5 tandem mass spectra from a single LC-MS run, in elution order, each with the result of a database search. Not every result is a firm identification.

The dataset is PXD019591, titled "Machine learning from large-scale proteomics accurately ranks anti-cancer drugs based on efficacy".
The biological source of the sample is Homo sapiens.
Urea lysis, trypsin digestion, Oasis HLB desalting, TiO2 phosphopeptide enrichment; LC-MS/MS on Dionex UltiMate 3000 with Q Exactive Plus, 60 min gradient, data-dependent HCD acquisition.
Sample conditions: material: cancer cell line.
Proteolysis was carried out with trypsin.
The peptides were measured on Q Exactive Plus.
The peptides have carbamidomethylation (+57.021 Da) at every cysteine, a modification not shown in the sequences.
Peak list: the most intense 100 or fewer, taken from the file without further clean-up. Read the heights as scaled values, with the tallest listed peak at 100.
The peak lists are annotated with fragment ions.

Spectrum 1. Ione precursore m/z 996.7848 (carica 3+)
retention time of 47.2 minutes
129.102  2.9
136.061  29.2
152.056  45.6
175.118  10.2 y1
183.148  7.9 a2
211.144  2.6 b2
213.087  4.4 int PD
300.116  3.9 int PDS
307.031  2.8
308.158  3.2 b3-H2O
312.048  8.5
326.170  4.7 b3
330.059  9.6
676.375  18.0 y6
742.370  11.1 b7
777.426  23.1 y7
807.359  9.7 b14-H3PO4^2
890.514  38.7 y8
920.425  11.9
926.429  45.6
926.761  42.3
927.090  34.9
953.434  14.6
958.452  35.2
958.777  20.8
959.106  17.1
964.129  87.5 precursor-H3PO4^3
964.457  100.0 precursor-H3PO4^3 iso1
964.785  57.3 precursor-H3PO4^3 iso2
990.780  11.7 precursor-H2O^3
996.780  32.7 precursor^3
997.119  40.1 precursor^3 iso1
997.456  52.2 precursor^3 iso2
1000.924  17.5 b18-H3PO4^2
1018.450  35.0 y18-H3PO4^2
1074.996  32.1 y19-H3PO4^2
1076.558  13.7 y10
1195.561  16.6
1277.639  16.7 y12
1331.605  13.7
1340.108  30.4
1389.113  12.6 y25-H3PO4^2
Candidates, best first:
* LPDSSNKIEEDRCS[+79.9663]NSADITGPSFIR, high, 85%
* something else, very low, 15%
Modified residues: phosphorylation on S14
Chemical formula: C120H195N36O49PS
Share of listed intensity explained: 63%
Order not shown by the fragments: L1-P2, S4-K7, I8-S14, N15-S16, A17-D18, G21-I25

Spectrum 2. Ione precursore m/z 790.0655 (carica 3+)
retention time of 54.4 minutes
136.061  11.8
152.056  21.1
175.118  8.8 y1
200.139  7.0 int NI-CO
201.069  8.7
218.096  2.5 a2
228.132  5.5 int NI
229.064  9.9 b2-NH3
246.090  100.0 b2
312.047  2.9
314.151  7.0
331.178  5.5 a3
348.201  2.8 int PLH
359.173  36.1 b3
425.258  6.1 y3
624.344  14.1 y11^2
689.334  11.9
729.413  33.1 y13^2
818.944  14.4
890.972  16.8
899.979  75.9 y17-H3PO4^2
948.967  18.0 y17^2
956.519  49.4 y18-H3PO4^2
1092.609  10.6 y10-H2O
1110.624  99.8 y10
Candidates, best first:
* MNILGSQS[+79.9663]PLHPSTLSTVIHR, moderate, 75%
* MNILGS[+79.9663]QSPLHPSTLSTVIHR, very low, 15%

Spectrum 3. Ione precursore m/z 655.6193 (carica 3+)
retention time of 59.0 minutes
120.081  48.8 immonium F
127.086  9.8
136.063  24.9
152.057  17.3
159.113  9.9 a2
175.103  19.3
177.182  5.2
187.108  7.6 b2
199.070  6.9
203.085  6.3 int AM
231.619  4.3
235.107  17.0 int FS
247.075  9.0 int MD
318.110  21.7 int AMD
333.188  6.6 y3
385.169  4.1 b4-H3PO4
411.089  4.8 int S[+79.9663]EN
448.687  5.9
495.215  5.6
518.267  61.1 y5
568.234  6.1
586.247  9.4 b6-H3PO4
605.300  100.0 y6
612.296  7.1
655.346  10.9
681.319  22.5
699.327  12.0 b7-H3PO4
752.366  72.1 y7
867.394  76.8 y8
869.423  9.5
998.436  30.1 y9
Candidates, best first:
* SVS[+79.9663]ENSLVAMDFSGQTGR, low, 45%
* SVSENS[+79.9663]LVAMDFSGQTGR, low, 40%
* S[+79.9663]VSENSLVAMDFSGQTGR, very low, 10%

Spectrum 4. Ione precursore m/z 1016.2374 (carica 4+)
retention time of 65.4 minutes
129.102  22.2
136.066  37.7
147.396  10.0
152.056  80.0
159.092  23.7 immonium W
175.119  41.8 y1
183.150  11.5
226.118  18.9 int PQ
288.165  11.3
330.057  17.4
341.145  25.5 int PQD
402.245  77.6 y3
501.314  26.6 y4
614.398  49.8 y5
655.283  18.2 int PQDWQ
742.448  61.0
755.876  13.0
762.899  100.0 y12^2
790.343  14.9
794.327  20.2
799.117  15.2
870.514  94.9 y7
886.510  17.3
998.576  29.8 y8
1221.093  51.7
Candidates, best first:
* VAYEGS[+79.9663]DSEKGEGAEPLKVPVWEPQDWQQQLVNIR, very low, 25%
* VAYEGSDS[+79.9663]EKGEGAEPLKVPVWEPQDWQQQLVNIR, very low, 25%
* VAY[+79.9663]EGSDSEKGEGAEPLKVPVWEPQDWQQQLVNIR, very low, 5%
* something else, low, 45%

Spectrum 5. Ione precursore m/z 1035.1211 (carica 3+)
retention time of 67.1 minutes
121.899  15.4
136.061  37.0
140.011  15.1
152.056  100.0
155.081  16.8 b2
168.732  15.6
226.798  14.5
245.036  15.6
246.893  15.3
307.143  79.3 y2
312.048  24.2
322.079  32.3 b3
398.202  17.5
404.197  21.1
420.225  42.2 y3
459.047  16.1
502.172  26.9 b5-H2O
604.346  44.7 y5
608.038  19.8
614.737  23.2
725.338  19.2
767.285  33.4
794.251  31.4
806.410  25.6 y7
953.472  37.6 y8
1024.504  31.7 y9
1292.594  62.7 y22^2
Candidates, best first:
* GPS[+79.9663]PTPEDVSMKEENLCQAFSDALLCK, high, 85%
* GPSPT[+79.9663]PEDVSMKEENLCQAFSDALLCK, very low, 5%
Modified residues: phosphorylation on S3
Chemical formula: C127H204N33O49PS3
Share of listed intensity explained: 48%
Order not shown by the fragments: G1-P2, P4-T5, P6-Q18, S21-D22, A23-L24, C26-K27